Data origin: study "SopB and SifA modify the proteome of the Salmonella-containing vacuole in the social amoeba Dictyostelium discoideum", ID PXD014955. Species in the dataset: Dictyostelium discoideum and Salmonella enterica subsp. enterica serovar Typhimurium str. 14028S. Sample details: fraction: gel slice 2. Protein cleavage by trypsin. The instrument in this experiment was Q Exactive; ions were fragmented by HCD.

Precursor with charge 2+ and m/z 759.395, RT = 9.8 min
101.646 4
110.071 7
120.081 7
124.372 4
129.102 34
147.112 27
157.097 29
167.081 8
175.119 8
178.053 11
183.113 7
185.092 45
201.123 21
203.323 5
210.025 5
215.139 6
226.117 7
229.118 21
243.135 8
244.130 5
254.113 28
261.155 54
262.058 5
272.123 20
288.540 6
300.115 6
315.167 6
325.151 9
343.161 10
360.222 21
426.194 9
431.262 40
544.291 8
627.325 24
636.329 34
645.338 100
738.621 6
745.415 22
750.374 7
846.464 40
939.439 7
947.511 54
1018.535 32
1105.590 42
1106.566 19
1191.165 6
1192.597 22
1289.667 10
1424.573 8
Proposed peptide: LDPSSATTTNVAVNK
Certainty: 99%
Modifications: none
Intensity explained: 80%
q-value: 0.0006
From protein: Uncharacterized protein (DDB_G0279091, Q54XA8)
Protein's organism: Dictyostelium discoideum
Precursor neutral mass: 1516.775 Da
Annotation: 147.112 (y1), 261.155 (y2), 360.222 (y3), 431.262 (y4), 745.415 (y7), 846.464 (y8), 947.511 (y9), 1018.535 (y10), 1105.590 (y11), 1192.597 (y12), 1289.667 (y13), 645.338 (y13++), 229.118 (b2), 129.102 (y1-H2O), 244.130 (y2-NH3), 544.291 (y11-H2O++), 636.329 (y13-H2O++), 201.123 (a2), 750.374 (parent-H2O++), 157.097 (internal PS-CO), 167.081 (internal PS-H2O), 185.092 (internal PS), 254.113 (internal PSS-H2O), 272.123 (internal PSS), 315.167 (internal TNV), 343.161 (internal PSSA)